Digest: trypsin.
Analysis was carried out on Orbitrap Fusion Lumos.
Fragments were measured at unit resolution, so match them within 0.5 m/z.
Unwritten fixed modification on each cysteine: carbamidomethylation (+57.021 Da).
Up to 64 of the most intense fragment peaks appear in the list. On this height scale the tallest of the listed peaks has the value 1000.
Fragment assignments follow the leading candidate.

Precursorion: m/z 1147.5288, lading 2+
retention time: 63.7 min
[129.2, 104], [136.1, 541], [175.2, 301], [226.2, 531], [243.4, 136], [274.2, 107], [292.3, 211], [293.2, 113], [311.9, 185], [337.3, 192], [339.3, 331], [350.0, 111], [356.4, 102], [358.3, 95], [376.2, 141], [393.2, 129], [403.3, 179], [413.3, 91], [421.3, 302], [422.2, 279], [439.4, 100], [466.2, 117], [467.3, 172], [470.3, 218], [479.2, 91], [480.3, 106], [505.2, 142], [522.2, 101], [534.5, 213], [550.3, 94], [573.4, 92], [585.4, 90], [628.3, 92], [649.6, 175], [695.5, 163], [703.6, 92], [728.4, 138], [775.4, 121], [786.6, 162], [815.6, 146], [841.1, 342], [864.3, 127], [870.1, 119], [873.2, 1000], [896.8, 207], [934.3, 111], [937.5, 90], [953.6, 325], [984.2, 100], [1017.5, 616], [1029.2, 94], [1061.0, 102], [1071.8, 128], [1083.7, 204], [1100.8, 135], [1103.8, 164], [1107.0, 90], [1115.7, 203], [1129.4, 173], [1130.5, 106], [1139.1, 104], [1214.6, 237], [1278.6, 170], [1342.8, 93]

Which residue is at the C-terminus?
Arginine (R).

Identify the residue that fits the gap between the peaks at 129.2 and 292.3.
The step is 163.1; tyrosine (Y) has residue mass 163.1 and matches it.

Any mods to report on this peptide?
Yes, it bears oxidation on M18.

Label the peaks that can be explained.
175.2: y1; 534.5: y4; 649.6: y5; 786.6: y6; 1017.5: y9; 1278.6: y11; 873.2: y15++; 1083.7: y18++; 129.2: b2; 292.3: b3; 550.3: b5; 775.4: b7; 393.2: a4; 522.2: a5; 274.2: y2 or b3-H2O; 403.3: b4-H2O or y3-H2O; 421.3: y3 or b4; 937.5: y16++ or b17++; 136.1: imm Y

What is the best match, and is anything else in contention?
AGYEEPQLQNFGSSHDIM[+15.9949]VR 99%